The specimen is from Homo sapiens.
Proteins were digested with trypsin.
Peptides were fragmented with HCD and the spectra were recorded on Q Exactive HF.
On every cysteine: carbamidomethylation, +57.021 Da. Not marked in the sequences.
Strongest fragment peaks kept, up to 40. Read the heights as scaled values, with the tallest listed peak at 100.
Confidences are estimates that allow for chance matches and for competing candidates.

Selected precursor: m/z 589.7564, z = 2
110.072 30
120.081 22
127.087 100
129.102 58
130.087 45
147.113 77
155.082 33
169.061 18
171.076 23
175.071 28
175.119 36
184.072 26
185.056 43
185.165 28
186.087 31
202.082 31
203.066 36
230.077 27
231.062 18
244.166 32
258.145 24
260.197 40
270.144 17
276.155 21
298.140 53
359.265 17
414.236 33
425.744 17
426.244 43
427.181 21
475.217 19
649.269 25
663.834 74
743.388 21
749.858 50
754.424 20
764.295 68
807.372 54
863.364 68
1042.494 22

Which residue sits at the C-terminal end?
K (lysine).

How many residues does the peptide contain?
10 amino acid residues.

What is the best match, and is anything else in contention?
1. DSLVDDEEEK | 99%

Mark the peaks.
y1-H2O	129.102
y1-NH3	130.087
y1	147.113
a2	175.071
b2-H2O	185.056
b2	203.066
y2-H2O	258.145
y2	276.155
b3-H2O	298.140
y5	649.269
y6	764.295
y7	863.364

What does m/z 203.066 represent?
Assignment for m/z 203.066: b2, i.e. the first 2 residues (DS), charge 1+.